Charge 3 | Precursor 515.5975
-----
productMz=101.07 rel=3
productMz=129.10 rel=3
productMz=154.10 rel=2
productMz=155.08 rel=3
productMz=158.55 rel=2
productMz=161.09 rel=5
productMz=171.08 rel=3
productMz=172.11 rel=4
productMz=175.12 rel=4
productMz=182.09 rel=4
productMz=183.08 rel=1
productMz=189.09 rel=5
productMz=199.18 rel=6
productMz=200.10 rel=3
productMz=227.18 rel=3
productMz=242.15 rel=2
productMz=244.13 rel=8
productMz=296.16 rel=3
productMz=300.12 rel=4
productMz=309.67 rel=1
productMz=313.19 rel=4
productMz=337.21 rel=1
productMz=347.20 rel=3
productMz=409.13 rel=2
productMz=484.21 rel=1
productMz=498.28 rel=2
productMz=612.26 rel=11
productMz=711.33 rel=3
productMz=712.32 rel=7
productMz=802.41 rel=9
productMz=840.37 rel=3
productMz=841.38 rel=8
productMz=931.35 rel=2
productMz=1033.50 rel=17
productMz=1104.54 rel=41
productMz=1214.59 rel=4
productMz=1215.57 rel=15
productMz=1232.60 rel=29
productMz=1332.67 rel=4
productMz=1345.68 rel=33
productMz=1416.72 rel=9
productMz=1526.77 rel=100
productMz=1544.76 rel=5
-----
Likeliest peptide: QALQASQAERDTAR
Estimated confidence: 99%
Mods: none
Explained intensity: 47%
From protein: Cingulin (CGN, Q9P2M7)
Taxon: Homo sapiens
Annotated peaks:
ion	m/z
a1	101.07
a2	172.11
y1	175.12
b2-18	182.09
b2-17	183.08
b2	200.10
internal LQ	242.15
b3-17	296.16
y5^2+	309.67
b3	313.19
y3	347.20
y9	1033.50
y10	1104.54
y11-18	1214.59
y11-17	1215.57
y11	1232.60
y12	1345.68
y13	1416.72

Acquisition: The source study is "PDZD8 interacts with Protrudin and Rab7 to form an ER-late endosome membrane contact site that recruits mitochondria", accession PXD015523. The specimen is from Homo sapiens. Experimental condition: strain: HCT116; material: cells; treatment: DSP crosslinking; extract: immunoprecipitation, on-bead tryptic digest. The protein sample was treated with trypsin for digestion. Spectra were acquired on Q Exactive Plus. These are deconvoluted peaks, so an ion of higher charge, the precursor included, can appear at its 1+ m/z.